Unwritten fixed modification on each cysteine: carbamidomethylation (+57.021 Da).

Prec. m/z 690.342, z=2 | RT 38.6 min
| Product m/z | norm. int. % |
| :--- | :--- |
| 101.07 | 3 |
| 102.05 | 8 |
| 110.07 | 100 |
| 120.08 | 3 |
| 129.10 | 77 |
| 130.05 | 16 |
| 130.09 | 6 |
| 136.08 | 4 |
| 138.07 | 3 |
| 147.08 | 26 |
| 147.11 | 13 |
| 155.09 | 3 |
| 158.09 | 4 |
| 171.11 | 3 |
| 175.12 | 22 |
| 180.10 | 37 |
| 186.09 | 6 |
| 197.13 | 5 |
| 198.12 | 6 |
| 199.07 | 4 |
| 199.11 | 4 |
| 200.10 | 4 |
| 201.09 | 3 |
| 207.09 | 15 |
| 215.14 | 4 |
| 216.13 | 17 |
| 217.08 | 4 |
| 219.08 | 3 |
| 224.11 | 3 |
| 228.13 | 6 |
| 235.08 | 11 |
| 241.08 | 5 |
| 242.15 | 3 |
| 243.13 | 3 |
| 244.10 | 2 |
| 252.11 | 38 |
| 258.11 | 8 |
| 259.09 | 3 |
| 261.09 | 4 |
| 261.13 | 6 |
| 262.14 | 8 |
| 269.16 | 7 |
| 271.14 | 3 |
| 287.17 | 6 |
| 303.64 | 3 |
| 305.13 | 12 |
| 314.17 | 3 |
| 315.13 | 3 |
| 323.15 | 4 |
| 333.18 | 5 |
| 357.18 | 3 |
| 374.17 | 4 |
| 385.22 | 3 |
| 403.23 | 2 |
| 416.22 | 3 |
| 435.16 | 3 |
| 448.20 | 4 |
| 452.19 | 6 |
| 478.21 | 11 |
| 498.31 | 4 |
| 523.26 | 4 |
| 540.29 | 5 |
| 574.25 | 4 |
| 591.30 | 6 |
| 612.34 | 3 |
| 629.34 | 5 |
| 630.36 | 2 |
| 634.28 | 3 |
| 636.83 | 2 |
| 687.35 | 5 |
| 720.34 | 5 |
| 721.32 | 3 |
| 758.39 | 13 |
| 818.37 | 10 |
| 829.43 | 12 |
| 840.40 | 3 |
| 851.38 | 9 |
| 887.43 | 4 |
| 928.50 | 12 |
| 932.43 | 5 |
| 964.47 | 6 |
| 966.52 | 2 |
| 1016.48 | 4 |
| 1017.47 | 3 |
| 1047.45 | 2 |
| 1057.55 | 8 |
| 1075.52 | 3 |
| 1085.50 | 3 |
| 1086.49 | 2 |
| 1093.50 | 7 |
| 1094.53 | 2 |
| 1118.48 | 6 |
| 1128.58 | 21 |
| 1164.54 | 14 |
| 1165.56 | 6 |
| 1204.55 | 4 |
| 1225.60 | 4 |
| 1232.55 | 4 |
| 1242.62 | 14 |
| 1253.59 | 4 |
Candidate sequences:
#1 HNAEVAAFHLDR (prob. 99%)
Modified residues: none
Calculated mass: 1378.6742 Da
Neutral mass: 1378.669 Da
Order not fixed by the main ion series: L10-D11
Peak annotations: {"102.05": "imm(E)", "110.07": "imm(H)", "120.08": "imm(F)", "158.09": "y1-NH3", "175.12": "y1", "224.11": "a2", "235.08": "b2-NH3", "242.15": "VAA internal", "252.11": "b2", "305.13": "b3-H2O", "315.13": "NAE internal", "323.15": "b3", "385.22": "y3-H2O", "403.23": "y3", "435.16": "b4-NH3", "452.19": "b4", "523.26": "y4-NH3", "540.29": "y4", "687.35": "y5", "758.39": "y6", "829.43": "y7", "840.40": "b8", "928.50": "y8", "1057.55": "y9", "1128.58": "y10", "1225.60": "y11-NH3", "1242.62": "y11"}
Likely co-fragmented peptide: IM(ox)ADNPSWDGEK [z=2] - y1 147.11, b2 261.13, y3 333.18, y4 448.20, y5 634.28, y7 818.37, y10 1118.48

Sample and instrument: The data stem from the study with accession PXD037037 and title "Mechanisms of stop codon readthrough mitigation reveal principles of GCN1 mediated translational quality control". Species listed for the study: Caenorhabditis elegans and Homo sapiens. Enzyme: trypsin. The fragmentation method was HCD, and the measurements were made on Q Exactive HF.